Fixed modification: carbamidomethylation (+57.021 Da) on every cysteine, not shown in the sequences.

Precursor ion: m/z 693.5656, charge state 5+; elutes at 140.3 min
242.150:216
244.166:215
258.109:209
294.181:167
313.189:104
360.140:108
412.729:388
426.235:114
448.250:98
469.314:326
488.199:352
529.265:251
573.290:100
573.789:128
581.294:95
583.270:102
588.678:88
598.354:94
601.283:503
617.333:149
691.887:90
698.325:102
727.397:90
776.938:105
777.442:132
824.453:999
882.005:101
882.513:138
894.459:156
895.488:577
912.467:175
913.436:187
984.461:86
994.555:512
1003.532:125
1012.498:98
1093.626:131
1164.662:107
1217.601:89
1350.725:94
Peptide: TEEQIPLTYAAVAAPTVQTEGEAVVAPEEPKPK
Conf.: very high, 99%
Modified residues: none
Formula: C154H247N37O53
Calculated monoisotopic mass: 3462.7770 Da
Intensity explained: 79%
Backbone bonds with an ion: 16 of 32
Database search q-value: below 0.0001
Species: Caenorhabditis elegans
Measured neutral mass: 3462.792 Da
Matched peaks:
242.150  int QI
244.166  y2+
258.109  int EQ
313.189  int AAVA
360.140  b3+
412.729  y7++
426.235  int PTVQ
448.250  y8++
469.314  y4+
488.199  b4+
573.290  a5+
581.294  int PEEPK
583.270  b5-H2O+
598.354  y5+
601.283  b5+
617.333  int PLTYAA
727.397  y6+
824.453  y7+
894.459  b8-H2O+
895.488  y8+
912.467  b8+
994.555  y9+
1003.532  y19++
1093.626  y10+
1164.662  y11+
1217.601  b11+
1350.725  y13+

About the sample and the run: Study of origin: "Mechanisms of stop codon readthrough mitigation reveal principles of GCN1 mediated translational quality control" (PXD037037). Species in the dataset: Caenorhabditis elegans and Homo sapiens. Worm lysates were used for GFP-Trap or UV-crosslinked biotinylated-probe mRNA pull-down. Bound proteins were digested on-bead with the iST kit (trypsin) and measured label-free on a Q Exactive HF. The proteins were cleaved with trypsin. Mass spectrometer Q Exactive HF, fragmentation HCD.